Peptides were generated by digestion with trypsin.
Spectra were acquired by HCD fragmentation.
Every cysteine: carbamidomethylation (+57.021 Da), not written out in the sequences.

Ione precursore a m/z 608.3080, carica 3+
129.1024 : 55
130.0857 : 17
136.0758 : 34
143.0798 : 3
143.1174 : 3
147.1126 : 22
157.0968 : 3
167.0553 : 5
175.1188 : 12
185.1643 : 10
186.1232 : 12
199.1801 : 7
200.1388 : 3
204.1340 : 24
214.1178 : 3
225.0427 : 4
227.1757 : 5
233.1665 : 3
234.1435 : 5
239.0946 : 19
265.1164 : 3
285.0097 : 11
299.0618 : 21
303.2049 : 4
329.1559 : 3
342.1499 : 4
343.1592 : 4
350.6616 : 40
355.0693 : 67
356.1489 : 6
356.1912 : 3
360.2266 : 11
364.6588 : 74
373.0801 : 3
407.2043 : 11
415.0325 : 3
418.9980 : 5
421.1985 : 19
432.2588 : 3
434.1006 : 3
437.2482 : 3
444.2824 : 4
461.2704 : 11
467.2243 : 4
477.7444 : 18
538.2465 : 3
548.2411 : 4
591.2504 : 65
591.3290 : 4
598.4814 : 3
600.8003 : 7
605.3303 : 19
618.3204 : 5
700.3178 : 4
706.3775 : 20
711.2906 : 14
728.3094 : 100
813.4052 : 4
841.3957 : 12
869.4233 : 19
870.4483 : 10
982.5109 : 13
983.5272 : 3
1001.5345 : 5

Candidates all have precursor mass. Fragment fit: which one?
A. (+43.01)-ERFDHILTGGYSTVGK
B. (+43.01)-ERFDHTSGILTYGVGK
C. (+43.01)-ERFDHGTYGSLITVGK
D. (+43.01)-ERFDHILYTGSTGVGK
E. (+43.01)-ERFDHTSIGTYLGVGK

The answer is D.

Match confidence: 0.99
Annotated peaks:
- 147.1126: y1
- 204.1340: y2
- 303.2049: y3
- 360.2266: y4
- 461.2704: y5
- 605.3303: y7
- 706.3775: y8
- 869.4233: y9
- 982.5109: y10
- 329.1559: b2
- 591.2504: b4
- 728.3094: b5
- 364.6588: b5++
- 841.3957: b6
- 421.1985: b6++
- 477.7444: b7++
- 129.1024: y1-H2O
- 130.0857: y1-NH3
- 186.1232: y2-H2O
- 711.2906: b5-NH3
- 356.1489: b5-NH3++
- 600.8003: b9-H2O++
- 700.3178: a5
- 157.0968: int(GV)
- 199.1801: int(IL-CO)
- 214.1178: int(GVG)
- 227.1757: int(IL)
- 265.1164: int(YT)
- 136.0758: immonium Y